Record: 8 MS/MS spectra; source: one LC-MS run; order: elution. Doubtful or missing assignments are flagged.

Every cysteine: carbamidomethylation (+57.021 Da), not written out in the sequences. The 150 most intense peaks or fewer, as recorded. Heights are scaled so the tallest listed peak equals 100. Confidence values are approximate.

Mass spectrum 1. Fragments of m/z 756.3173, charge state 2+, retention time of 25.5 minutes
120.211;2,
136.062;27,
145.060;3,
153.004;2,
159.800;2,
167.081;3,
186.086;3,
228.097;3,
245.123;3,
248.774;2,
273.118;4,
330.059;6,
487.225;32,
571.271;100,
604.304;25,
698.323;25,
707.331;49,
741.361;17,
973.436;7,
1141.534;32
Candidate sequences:
1. AGGSPAS(ph)YHGSTSPR [high]
Theoretical neutral mass: 1510.6202 Da; Explained intensity: 79%; Measured neutral mass: 1510.620 Da
Matched peaks: GS internal 145.06, b_3 186.09, a_4 245.12, b_4 273.12, y_9-98(2+) 487.23, y_11-98(2+) 571.27, y_6 604.30, prec-98(2+) 707.33, y_7 741.36, y_9-98 973.44, y_11-98 1141.53

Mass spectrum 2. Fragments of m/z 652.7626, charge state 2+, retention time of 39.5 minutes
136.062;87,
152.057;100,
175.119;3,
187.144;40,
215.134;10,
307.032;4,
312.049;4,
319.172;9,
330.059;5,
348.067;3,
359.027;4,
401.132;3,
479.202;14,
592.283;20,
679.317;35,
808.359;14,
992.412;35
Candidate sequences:
1. TLS(ph)DESLCSGR [very high]
Theoretical neutral mass: 1303.5115 Da; Explained intensity: 44%; Species: Homo sapiens; Measured neutral mass: 1303.511 Da
Matched peaks: y_1 175.12, a_2 187.14, y_3 319.17, y_4 479.20, y_5 592.28, y_6 679.32, y_7 808.36, y_9-98 992.41

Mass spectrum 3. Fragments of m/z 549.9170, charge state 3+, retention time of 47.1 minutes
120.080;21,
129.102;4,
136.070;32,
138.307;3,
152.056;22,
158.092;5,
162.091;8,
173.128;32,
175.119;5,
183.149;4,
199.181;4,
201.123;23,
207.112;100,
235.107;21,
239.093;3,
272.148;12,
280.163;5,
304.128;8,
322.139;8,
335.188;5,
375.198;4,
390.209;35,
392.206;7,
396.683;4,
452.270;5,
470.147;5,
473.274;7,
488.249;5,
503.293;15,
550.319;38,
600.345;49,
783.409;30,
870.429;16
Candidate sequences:
1. SFSLASSSNS(ph)PISQR [very high]
Theoretical neutral mass: 1646.7301 Da; Explained intensity: 68%; Species: Homo sapiens; Measured neutral mass: 1646.729 Da
Matched peaks: Imm-F 120.08, y_1-17 158.09, SL-28 internal 173.13, y_1 175.12, SL internal 201.12, a_2 207.11, b_2 235.11, b_3-18 304.13, b_3 322.14, y_6-98(2+) 335.19, y_3 390.21, y_7-98(2+) 392.21, b_5-18 488.25, y_4 503.29, y_5 600.35, y_7-98 783.41

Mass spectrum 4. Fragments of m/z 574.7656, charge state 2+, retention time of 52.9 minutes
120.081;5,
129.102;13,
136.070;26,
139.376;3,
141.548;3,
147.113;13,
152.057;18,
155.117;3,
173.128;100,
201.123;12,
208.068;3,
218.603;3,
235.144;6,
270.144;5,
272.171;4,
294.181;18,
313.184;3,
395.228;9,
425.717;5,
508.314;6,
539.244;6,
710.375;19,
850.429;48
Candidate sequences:
1. SIS(ph)ASDLTFK [very high]
Theoretical neutral mass: 1147.5162 Da; Explained intensity: 77%; Species: Homo sapiens; Measured neutral mass: 1147.517 Da
Matched peaks: Imm-F 120.08, y_1-18 129.10, y_1 147.11, a_2 173.13, b_2 201.12, b_3-98 270.14, y_2 294.18, y_3 395.23, y_8-98(2+) 425.72, y_4 508.31, y_6 710.38, y_8-98 850.43

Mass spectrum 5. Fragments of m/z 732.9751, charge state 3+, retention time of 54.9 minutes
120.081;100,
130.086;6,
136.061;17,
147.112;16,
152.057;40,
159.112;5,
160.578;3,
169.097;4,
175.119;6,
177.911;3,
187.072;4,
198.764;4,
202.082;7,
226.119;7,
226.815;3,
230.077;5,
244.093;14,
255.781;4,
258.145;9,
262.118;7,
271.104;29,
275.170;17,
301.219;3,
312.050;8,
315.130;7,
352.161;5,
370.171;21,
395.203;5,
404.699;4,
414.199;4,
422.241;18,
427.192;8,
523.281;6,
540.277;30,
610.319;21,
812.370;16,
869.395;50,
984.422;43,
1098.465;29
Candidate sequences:
1. SNS(ph)VGIQDAFNDGSDSTFQK [high]
2. S(ph)NSVGIQDAFNDGSDSTFQK [very low]
These differ only in where the modification sits.
Theoretical neutral mass: 2195.9008 Da; Explained intensity: 80%; Species: Homo sapiens; Measured neutral mass: 2195.903 Da
Matched peaks (top candidate): Imm-F 120.08, y_1-17 130.09, y_1 147.11, DA internal 187.07, b_2 202.08, ND internal 230.08, QD internal 244.09, y_2-17 258.15, FN internal 262.12, b_3-98 271.10, y_2 275.17, QDA internal 315.13, b_4-98 370.17, GIQD internal 414.20, y_3 422.24, b_5-98 427.19, y_4 523.28, b_6-98 540.28, y_5 610.32, y_7 812.37, y_8 869.40, y_9 984.42, y_10 1098.47

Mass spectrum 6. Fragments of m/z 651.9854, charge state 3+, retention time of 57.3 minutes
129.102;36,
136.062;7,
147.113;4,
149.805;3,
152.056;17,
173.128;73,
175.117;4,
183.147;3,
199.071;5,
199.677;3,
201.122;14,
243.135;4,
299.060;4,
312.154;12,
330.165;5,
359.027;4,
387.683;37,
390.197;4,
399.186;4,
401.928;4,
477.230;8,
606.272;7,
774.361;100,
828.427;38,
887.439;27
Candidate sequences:
1. SLS(ph)ELESLKLPAESNEK [low]
2. SLSELES(ph)LKLPAESNEK [low]
These differ only in where the modification sits.
Species: Homo sapiens; Measured neutral mass: 1952.934 Da
Matched peaks (top candidate): y_1-18 129.10, y_1 147.11, a_2 173.13, b_2 201.12, EL internal 243.14, LES-18 internal 312.15, LES internal 330.17, y_7(2+) 387.68, y_3 390.20, b_4-98 399.19, y_4 477.23, y_5 606.27, y_7 774.36, y_15-98(2+) 828.43, y_8 887.44

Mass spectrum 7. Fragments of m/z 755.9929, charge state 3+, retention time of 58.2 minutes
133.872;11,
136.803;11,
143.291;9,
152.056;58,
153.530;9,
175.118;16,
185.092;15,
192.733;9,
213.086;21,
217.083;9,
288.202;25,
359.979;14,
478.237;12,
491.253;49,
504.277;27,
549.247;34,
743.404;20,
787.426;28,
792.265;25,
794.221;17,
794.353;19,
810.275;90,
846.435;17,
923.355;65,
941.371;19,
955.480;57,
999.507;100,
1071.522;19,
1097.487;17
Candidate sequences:
1. RGS(ph)GDTSSLIDPDTS(ph)LSELR [very low]
2. RGSGDT(ph)SSLIDPDTS(ph)LSELR [very low]
3. RGS(ph)GDTSSLIDPDT(ph)SLSELR [very low]
4. RGSGDT(ph)SSLIDPDT(ph)SLSELR [very low]
These differ only in where the modification sits.
Measured neutral mass: 2264.957 Da
Matched peaks (top candidate): y_1 175.12, DP-28 internal 185.09, DP internal 213.09, DT internal 217.08, y_2 288.20, y_4 504.28, y_9(2+) 549.25, y_7-98 787.43, b_8-18 810.28, b_9-18 923.36, b_9 941.37, y_9-98 999.51, y_9 1097.49

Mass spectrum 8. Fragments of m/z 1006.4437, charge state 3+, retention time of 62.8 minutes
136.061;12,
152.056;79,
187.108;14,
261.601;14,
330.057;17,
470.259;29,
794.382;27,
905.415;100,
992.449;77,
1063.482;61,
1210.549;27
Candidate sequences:
1. SVITYS(ph)PTTGTCQMSLFASPTSSEEQK [very low]
2. SVITYSPTTGTCQMS(ph)LFASPTSSEEQK [very low]
3. SVITY(ph)SPTTGTCQMSLFASPTSSEEQK [very low]
4. SVIT(ph)YSPTTGTCQMSLFASPTSSEEQK [very low]
These differ only in where the modification sits.
Measured neutral mass: 3016.309 Da
Matched peaks (top candidate): b_2 187.11, y_8 905.42, y_9 992.45, y_10 1063.48, y_11 1210.55

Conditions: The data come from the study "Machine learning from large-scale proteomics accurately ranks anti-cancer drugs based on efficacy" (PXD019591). In terms of species, the sample is from Homo sapiens. Sample details: material: cancer cell line. The digesting enzyme was trypsin. The spectra were recorded on Q Exactive Plus.